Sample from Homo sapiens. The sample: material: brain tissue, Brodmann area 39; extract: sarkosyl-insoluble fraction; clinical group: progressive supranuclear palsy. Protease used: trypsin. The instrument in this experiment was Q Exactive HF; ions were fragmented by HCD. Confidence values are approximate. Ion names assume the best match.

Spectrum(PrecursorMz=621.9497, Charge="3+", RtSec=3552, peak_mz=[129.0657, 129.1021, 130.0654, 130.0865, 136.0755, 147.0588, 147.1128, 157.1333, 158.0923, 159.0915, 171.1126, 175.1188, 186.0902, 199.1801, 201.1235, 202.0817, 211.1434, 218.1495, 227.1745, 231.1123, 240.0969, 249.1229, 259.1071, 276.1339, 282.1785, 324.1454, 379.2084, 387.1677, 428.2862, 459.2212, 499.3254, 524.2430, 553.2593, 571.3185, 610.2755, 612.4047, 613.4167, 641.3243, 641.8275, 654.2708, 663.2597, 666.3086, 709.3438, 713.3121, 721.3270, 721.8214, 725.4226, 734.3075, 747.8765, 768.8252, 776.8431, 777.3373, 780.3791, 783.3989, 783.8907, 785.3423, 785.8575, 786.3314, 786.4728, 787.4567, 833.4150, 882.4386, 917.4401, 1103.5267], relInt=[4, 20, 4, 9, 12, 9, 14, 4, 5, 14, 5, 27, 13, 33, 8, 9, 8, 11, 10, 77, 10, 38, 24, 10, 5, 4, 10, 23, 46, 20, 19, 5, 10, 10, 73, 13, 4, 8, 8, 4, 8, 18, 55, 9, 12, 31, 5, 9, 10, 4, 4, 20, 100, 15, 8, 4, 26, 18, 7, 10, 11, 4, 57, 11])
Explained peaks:
780.38	y7
610.28	y5
917.44	y8
709.34	y6
249.12	a2
721.82	y12-NH3^2+
175.12	y1
785.86	y13-NH3^2+
259.11	b2-H2O
387.17	b3-H2O
459.22	y8^2+
666.31	y11^2+
159.09	immonium W
1103.53	y9
276.13	int. FQ
379.21	y3
553.26	y4
734.31	b12-H2O^2+
158.09	y1-NH3
171.11	int. AV
324.15	int. WH
Leading candidate: EFQQNNWHAVGC[Propionamide]GFR
Conf.: confident, 99%
Mods: propionamide on C12
Monoisotopic mass: 1862.8271 Da
Mass error: +0.1 ppm
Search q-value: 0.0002
Source protein: Methionine adenosyltransferase 2 subunit beta (MAT2B, Q9NZL9)
Protein positions: 47-61
Organism: Homo sapiens